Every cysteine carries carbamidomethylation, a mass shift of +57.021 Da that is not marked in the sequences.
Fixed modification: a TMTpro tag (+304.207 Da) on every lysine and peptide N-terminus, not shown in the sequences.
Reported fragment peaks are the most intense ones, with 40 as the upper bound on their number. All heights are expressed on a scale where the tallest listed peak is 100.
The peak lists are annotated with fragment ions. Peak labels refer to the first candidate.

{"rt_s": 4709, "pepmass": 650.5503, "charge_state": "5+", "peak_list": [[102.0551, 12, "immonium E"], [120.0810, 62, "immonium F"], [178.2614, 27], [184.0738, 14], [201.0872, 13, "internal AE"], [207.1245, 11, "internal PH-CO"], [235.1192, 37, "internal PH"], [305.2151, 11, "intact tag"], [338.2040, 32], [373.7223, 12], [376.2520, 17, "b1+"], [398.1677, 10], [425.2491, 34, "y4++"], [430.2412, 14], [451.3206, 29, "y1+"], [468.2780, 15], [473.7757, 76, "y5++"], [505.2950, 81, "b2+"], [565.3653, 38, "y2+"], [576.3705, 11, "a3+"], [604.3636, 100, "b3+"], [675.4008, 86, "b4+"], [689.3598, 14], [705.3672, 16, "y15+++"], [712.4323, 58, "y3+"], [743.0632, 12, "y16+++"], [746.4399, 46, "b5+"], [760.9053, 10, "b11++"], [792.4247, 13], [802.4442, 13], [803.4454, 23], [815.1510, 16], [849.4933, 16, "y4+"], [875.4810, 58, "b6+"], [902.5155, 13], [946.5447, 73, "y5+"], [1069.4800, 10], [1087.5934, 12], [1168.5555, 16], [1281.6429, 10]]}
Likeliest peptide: AEVAAEFLNDRVPNCNVVPHFNK [99%]
PTMs: only the fixed ones
Chemical formula: C132[13C]14H228N36[15N]4O41S
Calculated mass: 3247.7057 Da
Bond coverage: 14 of 22
Protein: NEDD8-activating enzyme E1 catalytic subunit (Uba3, Q8C878)
Neutral mass: 3247.715 Da

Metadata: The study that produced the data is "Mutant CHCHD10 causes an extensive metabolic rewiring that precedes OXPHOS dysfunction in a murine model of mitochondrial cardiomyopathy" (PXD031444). Sample from Mus musculus. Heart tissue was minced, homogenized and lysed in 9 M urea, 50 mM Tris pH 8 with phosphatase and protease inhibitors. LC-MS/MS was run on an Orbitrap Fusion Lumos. Experimental condition: material: heart. Proteolytic enzyme: trypsin. Recorded with HCD fragmentation (instrument: Orbitrap Fusion Lumos).